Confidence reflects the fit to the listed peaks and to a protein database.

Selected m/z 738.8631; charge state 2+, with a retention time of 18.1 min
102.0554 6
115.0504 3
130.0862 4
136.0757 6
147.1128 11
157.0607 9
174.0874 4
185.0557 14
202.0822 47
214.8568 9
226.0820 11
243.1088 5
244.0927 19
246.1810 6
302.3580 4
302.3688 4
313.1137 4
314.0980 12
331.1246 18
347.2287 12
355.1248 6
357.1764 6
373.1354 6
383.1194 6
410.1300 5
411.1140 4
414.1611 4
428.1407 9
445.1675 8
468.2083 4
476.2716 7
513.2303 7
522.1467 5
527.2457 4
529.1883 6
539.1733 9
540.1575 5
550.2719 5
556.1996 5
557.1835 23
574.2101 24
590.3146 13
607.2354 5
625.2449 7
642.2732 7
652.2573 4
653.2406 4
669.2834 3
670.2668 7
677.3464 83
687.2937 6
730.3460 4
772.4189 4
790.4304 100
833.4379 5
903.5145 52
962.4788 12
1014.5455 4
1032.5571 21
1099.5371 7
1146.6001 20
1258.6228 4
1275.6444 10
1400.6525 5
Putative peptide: SNENEIISNETVK
Est. probability: 99%
Modifications: none
Molecular formula: C60H101N17O26
Monoisotopic mass: 1475.7104 Da
From protein: Lon protease (lon, A0A128JGR0)
Position in protein: 2-14
Species: Legionella pneumophila
Precursor neutral mass: 1475.712 Da
Order not fixed by the main ion series: S1-N2
Explained peaks: immonium E = 102.0554; y1-NH3 = 130.0862; y1 = 147.1128; a2 = 174.0874; b2-NH3 = 185.0557; b2 = 202.0822; int NE-H2O = 226.0820; int NE = 244.0927; y2 = 246.1810; b3-H2O = 313.1137; b3-NH3 = 314.0980; b3 = 331.1246; y3 = 347.2287; int ENE-H2O = 355.1248; int NEI = 357.1764; int ENE = 373.1354; b4-NH3 = 428.1407; b4 = 445.1675; y4 = 476.2716; b5-H2O = 556.1996; b5-NH3 = 557.1835; b5 = 574.2101; y5 = 590.3146; b6-H2O = 669.2834; b6-NH3 = 670.2668; y6 = 677.3464; b6 = 687.2937; precursor-NH3++ = 730.3460; y7-H2O = 772.4189; y7 = 790.4304; y8 = 903.5145; y9-H2O = 1014.5455; y9 = 1032.5571; y10 = 1146.6001; y11-NH3 = 1258.6228; y11 = 1275.6444

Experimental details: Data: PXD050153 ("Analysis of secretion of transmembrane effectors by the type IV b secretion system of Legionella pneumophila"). This one is from Legionella pneumophila. Enzyme: trypsin. Data were collected with HCD fragmentation on Q Exactive.